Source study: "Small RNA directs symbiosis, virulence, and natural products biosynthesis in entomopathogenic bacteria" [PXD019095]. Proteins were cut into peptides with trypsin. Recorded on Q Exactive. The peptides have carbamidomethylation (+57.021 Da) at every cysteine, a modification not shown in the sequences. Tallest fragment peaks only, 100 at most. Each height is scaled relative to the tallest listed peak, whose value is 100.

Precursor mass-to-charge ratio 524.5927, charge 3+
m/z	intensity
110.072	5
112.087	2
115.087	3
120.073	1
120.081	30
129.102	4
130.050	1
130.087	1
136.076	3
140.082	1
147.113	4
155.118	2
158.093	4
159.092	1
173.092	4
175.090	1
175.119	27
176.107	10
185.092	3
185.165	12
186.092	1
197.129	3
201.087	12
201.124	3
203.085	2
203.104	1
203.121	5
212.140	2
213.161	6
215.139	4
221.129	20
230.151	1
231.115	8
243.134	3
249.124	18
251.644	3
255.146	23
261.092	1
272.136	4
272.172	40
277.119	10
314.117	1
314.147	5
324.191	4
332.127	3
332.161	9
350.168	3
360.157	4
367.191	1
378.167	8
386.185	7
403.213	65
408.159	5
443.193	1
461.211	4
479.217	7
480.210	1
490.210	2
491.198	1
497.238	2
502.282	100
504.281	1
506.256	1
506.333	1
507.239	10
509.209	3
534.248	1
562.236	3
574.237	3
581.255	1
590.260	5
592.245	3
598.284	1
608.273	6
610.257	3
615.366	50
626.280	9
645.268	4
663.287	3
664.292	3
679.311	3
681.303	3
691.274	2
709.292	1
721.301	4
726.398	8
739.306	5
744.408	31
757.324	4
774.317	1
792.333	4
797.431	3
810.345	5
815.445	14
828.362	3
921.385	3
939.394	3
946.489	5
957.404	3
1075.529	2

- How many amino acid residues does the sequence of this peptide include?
  The peptide has 13 residues.

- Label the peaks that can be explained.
  175.12 -> y1 +R; 272.17 -> y2 +P; 403.21 -> y3 +M; 502.28 -> y4 +V; 251.64 -> y4²⁺; 615.37 -> y5 +L; 744.41 -> y6 +E; 815.45 -> y7 +A; 946.49 -> y8 +M; 1075.53 -> y9 +E; 249.12 -> b2 +FT; 350.17 -> b3 +T; 497.24 -> b4 +F; 626.28 -> b5 +E; 757.32 -> b6 +M; 828.36 -> b7 +A; 957.40 -> b8 +E; 158.09 -> y1-NH3; 255.15 -> y2-NH3; 386.19 -> y3-NH3; 243.13 -> y4-NH3²⁺; 726.40 -> y6-H2O; 797.43 -> y7-H2O; 231.12 -> b2-H2O; 332.16 -> b3-H2O; 608.27 -> b5-H2O; 810.35 -> b7-H2O; 939.39 -> b8-H2O; 221.13 -> a2; 598.28 -> a5; 173.09 -> internal AE-CO; 175.09 -> internal MA-CO; 185.09 -> internal TT-H2O; 185.17 -> internal LV-CO; 201.09 -> internal AE; 203.09 -> internal MA; 203.10 -> internal TT; 213.16 -> internal LV; 261.09 -> internal EM; 277.12 -> internal FE; 314.12 -> internal EMA-H2O; 332.13 -> internal EMA; 360.16 -> internal TFE-H2O; 378.17 -> internal TFE; 408.16 -> internal FEM; 479.22 -> internal TTFE; 509.21 -> internal TFEM; 112.09 -> immonium R-NH3; 120.08 -> immonium F

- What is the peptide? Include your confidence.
  FTTFEMAELVMPR
Confidence in the match: 99%

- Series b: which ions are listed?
  b2, b3, b4, b5, b6, b7 and b8.

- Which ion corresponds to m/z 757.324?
  The ion at m/z 757.324 is b6, corresponding to the first 6 residues (FTTFEM), charge 1+.

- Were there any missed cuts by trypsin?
  Zero missed sites.

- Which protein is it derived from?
  Transcriptional repressor NrdR (nrdR, Q7N0I7), residues 38 to 50.